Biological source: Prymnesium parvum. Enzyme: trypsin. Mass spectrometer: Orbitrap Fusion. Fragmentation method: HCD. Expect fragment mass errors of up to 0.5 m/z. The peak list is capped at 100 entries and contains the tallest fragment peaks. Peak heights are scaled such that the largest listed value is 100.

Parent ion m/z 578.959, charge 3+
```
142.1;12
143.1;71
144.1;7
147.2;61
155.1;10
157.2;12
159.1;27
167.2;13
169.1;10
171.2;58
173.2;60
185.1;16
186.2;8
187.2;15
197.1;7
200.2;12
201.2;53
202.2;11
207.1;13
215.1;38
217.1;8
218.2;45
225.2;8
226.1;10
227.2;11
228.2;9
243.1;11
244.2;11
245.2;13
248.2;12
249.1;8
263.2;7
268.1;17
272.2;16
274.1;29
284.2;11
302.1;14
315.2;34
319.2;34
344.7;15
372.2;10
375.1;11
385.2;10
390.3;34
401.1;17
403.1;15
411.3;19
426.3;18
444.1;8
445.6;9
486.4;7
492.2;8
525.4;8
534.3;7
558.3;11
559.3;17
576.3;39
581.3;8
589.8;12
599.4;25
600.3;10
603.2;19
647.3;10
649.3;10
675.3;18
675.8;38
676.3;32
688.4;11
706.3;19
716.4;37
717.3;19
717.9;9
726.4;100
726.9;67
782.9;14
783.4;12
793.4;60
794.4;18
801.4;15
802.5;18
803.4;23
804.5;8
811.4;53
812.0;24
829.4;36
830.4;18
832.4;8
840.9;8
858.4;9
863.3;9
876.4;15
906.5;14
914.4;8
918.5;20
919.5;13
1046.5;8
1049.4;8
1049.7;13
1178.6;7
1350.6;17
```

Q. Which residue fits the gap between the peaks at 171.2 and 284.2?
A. Gap 113.0: leucine or isoleucine (L/I), residue mass 113.1.

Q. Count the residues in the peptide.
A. Number of residues: 16.

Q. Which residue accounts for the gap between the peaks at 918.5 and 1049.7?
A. The distance between the peaks is 131.2, which fits the residue mass of methionine (M), 131.0.

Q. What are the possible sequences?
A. LGITGDEMDKVWATAK
How sure: secure

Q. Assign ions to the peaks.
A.
* 143.1 = a2
* 147.2 = y1
* 159.1 = imm. W
* 171.2 = b2
* 200.2 = y2-H2O
* 201.2 = y2-NH3
* 218.2 = y2
* 284.2 = b3
* 319.2 = y3
* 372.2 = y4-H2O
* 390.3 = y4
* 525.4 = y9++
* 558.3 = y5-H2O
* 559.3 = y5-NH3
* 576.3 = y5
* 589.8 = y10++
* 647.3 = y11++
* 675.3 = y6
* 675.8 = y12++
* 726.4 = y13++
* 782.9 = y14++
* 803.4 = y7
* 804.5 = y7 M+1
* 811.4 = y15++
* 914.4 = b9-H2O
* 918.5 = y8
* 919.5 = y8 M+1
* 1049.7 = y9
* 1178.6 = y10
* 1350.6 = y12